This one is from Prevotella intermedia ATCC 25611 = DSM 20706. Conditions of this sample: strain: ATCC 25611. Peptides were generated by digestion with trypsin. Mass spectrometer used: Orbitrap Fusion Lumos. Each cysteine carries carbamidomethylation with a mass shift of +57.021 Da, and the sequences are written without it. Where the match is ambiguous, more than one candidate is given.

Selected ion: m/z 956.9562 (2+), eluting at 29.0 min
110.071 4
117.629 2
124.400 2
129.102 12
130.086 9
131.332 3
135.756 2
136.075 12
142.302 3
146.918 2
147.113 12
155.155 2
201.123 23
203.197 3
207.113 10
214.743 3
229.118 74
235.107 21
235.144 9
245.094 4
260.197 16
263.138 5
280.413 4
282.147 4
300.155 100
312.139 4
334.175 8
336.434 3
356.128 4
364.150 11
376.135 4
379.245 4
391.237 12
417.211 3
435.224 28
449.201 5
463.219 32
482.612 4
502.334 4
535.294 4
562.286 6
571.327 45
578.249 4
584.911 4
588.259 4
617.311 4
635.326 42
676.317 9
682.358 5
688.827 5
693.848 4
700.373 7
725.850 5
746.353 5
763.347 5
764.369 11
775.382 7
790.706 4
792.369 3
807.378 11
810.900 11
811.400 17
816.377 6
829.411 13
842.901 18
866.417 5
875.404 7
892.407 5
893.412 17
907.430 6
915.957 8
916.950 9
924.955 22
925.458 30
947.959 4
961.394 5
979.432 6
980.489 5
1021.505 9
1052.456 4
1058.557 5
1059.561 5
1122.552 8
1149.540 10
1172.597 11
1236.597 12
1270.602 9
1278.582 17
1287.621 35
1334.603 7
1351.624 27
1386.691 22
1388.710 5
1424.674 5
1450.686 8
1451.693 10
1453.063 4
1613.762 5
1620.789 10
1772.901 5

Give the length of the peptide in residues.
It contains 16 residues.

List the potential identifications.
VEAYVDNTKEEPM(+15.99)MLK
Confidence: 0.95
Alternative assignments: none close

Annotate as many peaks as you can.
y1-H2O (129.102) | y1-NH3 (130.086) | imm Y (136.075) | y1 (147.113) | a2 (201.123) | AY-CO internal (207.113) | b2 (229.118) | AY internal (235.107) | YV-CO internal (235.144) | PM(+15.99) internal (245.094) | y2 (260.197) | YV internal (263.138) | b3-H2O (282.147) | b3 (300.155) | AYV internal (334.175) | EAY internal (364.150) | PM(+15.99)M internal (376.135) | y3 (391.237) | a4 (435.224) | AYVD internal (449.201) | b4 (463.219) | b5 (562.286) | y5-CH4SO (571.327) | y5 (635.326) | y11^2 (676.317) | y12-CH4SO^2 (693.848) | y6-CH4SO (700.373) | y12^2 (725.850) | y6-H2O (746.353) | y6 (764.369) | y13-CH4SO^2 (775.382) | y13^2 (807.378) | y14-CH4SO^2 (810.900) | y14-CH4SO^2 isotope (811.400) | y7-CH4SO (829.411) | y14^2 (842.901) | y7-H2O (875.404) | b8 (892.407) | y7 (893.412) | p-CH4SO^2 (924.955) | p-CH4SO^2 isotope (925.458) | y8 (1021.505) | y9-CH4SO (1058.557) | y9-CH4SO isotope (1059.561) | y9 (1122.552) | b10 (1149.540) | y10-CH4SO (1172.597) | y10 (1236.597) | b11 (1278.582) | y11-CH4SO (1287.621) | y11-NH3 (1334.603) | y11 (1351.624) | y12-CH4SO (1386.691) | y12 (1450.686) | y12 isotope (1451.693) | y13 (1613.762) | y14-CH4SO (1620.789)